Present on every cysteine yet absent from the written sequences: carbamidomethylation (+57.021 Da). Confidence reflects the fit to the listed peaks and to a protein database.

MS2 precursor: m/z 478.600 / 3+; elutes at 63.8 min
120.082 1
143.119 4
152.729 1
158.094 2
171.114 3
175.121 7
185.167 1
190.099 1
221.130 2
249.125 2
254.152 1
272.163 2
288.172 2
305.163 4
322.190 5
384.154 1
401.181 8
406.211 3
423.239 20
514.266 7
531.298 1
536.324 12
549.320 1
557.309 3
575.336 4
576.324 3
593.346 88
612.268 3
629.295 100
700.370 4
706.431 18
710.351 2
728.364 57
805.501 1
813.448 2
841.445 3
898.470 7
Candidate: REDLDVLGLTFR [0.99]
Intensity explained: 97%; Backbone bonds with an ion: 9 of 11; Source protein: Beta-arrestin-1 (ARRB1, P49407); Organism: Homo sapiens; Measured neutral mass: 1432.778 Da; Order taken from the database: R1-D3
Annotated peaks:
629.30 → b5
593.35 → y5
728.36 → b6
423.24 → y3
706.43 → y6
536.32 → y4
401.18 → b3
898.47 → b8
175.12 → y1
514.27 → b4
322.19 → y2
700.37 → a6
305.16 → y2-17
575.34 → y5-18
143.12 → internal LG-28
406.21 → y3-17
841.45 → b7
576.32 → y5-17
612.27 → b5-17
171.11 → internal LG
288.17 → y5-18^2+
158.09 → y1-17
249.13 → b4-17^2+
710.35 → b6-18
272.16 → internal GLT
813.45 → a7
254.15 → internal GLT-18
120.08 → Imm-F
805.50 → y7
384.15 → b3-17

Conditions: The biological material was derived from Homo sapiens. MS/MS fragmentation: HCD.